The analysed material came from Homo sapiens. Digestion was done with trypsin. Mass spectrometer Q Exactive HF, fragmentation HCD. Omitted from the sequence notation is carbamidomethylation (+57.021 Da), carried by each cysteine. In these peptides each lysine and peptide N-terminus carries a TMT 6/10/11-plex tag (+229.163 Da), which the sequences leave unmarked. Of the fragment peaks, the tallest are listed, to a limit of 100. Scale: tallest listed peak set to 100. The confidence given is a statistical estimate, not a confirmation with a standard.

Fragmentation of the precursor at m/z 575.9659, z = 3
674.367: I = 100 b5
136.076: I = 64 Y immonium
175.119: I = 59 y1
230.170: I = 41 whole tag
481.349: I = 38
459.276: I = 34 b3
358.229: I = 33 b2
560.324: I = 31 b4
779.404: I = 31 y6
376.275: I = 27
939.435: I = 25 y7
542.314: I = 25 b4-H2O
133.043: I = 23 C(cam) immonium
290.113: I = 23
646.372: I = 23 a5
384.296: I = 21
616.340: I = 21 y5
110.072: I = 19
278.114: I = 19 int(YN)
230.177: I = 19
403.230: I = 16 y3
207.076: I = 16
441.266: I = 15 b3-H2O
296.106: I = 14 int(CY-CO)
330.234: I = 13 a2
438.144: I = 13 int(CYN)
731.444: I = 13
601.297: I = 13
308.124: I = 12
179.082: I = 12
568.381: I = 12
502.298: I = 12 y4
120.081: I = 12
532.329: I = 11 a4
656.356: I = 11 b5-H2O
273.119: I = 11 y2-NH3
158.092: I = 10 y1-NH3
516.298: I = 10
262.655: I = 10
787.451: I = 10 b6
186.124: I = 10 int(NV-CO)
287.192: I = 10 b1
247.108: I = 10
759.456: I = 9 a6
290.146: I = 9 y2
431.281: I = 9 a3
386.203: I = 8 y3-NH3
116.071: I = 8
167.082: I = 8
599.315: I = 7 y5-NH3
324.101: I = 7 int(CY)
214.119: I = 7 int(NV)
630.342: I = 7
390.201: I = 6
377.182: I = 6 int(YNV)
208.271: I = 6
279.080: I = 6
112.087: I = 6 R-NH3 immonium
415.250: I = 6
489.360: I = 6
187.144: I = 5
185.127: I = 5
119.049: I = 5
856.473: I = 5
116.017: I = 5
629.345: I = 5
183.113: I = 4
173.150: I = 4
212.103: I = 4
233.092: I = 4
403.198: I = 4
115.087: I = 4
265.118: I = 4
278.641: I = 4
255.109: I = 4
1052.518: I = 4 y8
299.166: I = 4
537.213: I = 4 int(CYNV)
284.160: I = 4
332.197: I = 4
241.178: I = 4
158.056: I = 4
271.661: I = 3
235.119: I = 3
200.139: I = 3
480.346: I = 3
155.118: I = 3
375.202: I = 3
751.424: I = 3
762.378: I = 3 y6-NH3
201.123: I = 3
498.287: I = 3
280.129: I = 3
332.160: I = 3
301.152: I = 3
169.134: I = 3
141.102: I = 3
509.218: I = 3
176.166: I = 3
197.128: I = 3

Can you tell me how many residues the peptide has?
A total of 13 residues.

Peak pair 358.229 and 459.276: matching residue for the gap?
The gap is 101.047, which matches threonine (T), residue mass 101.048.

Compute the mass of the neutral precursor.
1724.876 Da, found by subtracting 1.00728 from the m/z and multiplying the difference by 3.

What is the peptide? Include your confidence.
GATTNICYNVLDR (confidence 99%)

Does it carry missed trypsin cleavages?
No missed cleavages.

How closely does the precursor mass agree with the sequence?
Against the calculated m/z of 575.9646, the error is +2.3 ppm.

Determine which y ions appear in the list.
y1, y2, y3, y4, y5, y6, y7 and y8.